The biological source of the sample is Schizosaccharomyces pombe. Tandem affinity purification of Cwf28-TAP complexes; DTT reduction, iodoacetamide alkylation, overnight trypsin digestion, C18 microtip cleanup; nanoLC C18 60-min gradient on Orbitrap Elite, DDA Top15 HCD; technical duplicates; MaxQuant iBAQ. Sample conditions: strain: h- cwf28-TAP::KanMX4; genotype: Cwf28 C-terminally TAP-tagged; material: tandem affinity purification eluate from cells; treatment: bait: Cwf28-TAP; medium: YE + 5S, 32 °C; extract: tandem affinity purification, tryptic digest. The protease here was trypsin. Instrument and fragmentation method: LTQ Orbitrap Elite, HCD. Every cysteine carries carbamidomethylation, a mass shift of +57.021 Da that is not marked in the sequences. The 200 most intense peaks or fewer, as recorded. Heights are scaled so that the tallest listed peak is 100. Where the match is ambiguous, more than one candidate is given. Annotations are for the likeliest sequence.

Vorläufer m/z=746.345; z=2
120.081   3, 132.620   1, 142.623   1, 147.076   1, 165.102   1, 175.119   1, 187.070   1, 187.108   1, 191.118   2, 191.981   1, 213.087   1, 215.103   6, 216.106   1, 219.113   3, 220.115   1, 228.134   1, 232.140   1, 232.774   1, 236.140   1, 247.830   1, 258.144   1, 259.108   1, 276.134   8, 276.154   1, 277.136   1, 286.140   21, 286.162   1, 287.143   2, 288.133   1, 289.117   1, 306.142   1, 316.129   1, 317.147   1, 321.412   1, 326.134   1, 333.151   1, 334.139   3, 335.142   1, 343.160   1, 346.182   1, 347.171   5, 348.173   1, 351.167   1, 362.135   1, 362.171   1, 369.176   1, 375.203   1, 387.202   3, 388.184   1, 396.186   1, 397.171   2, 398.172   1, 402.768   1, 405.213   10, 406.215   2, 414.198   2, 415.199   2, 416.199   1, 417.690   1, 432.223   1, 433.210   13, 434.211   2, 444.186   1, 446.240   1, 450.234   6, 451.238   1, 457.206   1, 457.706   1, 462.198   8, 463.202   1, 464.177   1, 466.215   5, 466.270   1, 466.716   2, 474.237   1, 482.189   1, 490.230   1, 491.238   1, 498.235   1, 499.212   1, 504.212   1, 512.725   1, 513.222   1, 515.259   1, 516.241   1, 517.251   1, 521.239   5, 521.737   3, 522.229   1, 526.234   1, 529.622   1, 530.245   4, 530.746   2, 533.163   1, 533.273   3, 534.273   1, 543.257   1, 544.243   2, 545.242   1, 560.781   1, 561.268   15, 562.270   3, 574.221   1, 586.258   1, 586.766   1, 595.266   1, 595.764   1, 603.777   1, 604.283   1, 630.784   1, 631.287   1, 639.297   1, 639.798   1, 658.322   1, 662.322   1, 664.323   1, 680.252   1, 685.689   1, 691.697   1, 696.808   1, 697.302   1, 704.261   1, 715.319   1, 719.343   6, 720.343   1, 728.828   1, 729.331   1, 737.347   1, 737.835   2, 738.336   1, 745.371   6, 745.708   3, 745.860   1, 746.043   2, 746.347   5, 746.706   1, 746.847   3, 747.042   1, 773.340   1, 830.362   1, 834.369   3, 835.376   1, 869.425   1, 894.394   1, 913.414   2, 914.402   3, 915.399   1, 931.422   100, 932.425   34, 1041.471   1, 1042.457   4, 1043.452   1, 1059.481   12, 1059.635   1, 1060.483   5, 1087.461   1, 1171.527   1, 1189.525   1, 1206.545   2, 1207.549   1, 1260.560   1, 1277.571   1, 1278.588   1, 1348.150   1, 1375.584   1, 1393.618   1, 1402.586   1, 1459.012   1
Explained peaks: 175.12 [y1], 232.14 [y2], 346.18 [y3], 662.32 [y6], 719.34 [y7], 834.37 [y8], 417.69 [y8^2], 466.22 [y9^2], 530.25 [y10^2], 1206.55 [y11], 603.78 [y11^2], 639.30 [y12^2], 696.81 [y13^2], 215.10 [b2], 286.14 [b3], 433.21 [b4], 561.27 [b5], 658.32 [b6], 773.34 [b7], 830.36 [b8], 931.42 [b9], 1059.48 [b10], 1260.56 [b12], 351.17 [y7-18^2], 457.21 [y9-18^2], 521.24 [y10-18^2], 1189.53 [y11-17], 595.27 [y11-17^2], 630.78 [y12-17^2], 1375.58 [y13-17], 543.26 [b5-18], 544.24 [b5-17], 1041.47 [b10-18], 1042.46 [b10-17], 187.11 [a2], 258.14 [a3], 405.21 [a4], 533.27 [a5], 737.84 [precursor-17^2], 746.35 [precursor^2], 187.07 [int(DA)], 191.12 [int(AF-28)], 213.09 [int(PD)], 219.11 [int(AF)], 276.13 [int(FQ)], 317.15 [int(TQS)], 334.14 [int(DAF)], 347.17 [int(AFQ)], 462.20 [int(DAFQ)], 499.21 [int(PDGTQ)], 120.08 [imm(F)], 216.11 [b2+i], 220.12 [int(AF)+i], 277.14 [int(FQ)+i], 287.14 [b3+i], 335.14 [int(DAF)+i], 348.17 [int(AFQ)+i], 406.22 [a4+i], 434.21 [b4+i], 457.71 [y9-18^2+i], 463.20 [int(DAFQ)+i], 466.72 [y9^2+i], 521.74 [y10-18^2+i], 530.75 [y10^2+i], 534.27 [a5+i], 545.24 [b5-17+i], 562.27 [b5+i], 595.76 [y11-17^2+i], 604.28 [y11^2+i], 631.29 [y12-17^2+i], 639.80 [y12^2+i], 720.34 [y7+i], 738.34 [precursor-17^2+i], 746.85 [precursor^2+i], 835.38 [y8+i], 932.43 [b9+i], 1043.45 [b10-17+i], 1060.48 [b10+i], 1207.55 [y11+i]
Ranking:
1. VDAFQPDGTQSNGR (near certain, 99%)
Formula: C61H94N20O24
Explained intensity: 85%
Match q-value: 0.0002
From protein: U2 snRNP component prp10 (prp10, Q10178)
Location: 160-173
Organism: Schizosaccharomyces pombe
Precursor neutral mass: 1490.675 Da
Residues whose order the peaks leave open: none